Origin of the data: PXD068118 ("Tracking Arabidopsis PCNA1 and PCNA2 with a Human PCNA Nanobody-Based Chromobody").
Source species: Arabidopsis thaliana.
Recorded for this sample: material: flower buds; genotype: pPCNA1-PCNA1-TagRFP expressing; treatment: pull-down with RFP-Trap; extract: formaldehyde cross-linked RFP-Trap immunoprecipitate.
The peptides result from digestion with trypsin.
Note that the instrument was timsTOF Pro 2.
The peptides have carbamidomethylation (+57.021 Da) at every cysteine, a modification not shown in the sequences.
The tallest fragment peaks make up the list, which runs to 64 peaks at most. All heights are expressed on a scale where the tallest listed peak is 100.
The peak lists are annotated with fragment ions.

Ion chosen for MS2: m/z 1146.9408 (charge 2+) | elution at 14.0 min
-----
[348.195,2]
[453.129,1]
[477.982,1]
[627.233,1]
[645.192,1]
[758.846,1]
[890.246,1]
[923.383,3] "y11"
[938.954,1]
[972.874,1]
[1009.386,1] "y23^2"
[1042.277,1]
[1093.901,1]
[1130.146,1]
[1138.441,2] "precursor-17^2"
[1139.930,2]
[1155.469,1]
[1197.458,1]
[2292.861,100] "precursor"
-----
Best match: GMSGGSESEEGMSGSEGGMSGGGGSK (60%)
Measured neutral mass: 2291.867 Da